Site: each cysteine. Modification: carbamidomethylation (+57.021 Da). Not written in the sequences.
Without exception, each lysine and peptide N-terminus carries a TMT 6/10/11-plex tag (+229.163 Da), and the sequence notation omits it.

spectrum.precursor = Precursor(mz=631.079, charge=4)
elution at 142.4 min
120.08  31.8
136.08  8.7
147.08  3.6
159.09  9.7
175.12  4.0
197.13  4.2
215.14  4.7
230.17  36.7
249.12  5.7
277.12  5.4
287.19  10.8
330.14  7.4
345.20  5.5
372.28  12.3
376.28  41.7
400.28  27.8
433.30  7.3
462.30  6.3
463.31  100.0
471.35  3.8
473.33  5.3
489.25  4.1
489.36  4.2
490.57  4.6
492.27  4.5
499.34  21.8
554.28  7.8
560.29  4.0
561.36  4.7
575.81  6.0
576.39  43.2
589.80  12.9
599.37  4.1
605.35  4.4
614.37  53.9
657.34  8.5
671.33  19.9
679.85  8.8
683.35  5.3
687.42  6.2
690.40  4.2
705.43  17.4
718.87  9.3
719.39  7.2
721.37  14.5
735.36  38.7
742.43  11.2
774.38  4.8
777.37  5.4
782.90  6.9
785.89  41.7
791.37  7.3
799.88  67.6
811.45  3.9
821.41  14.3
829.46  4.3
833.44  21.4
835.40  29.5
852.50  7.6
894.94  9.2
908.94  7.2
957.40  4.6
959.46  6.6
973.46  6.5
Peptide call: GIVDQSQQAYQEAFEISK plus a sodium ion in place of a proton (+21.982 Da), site not determined 90%
Observed mass: 2520.287 Da
Annotation: 120.08: immonium F | 136.08: immonium Y | 230.17: intact tag | 249.12: int(FE-28) | 277.12: int(FE) | 287.19: b1 | 372.28: a2 | 376.28: y1 | 400.28: b2 | 463.31: y2 | 471.35: a3 | 499.34: b3 | 576.39: y3 | 614.37: b4 | 683.35: y9(2+) | 687.42: y4-18 | 705.43: y4 | 718.87: y10(2+) | 742.43: b5 | 774.38: y11-17(2+) | 782.90: y11(2+) | 811.45: b6-18 | 829.46: b6 | 852.50: y5

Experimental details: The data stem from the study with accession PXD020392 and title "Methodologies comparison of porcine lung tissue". Derived from Sus scrofa domesticus. The sample: material: lung tissue; tmt mix: control and hydrogen sulfide inhalation lung samples; fraction: fraction 4. Enzyme: trypsin. Data were collected with HCD fragmentation on Orbitrap Fusion Lumos.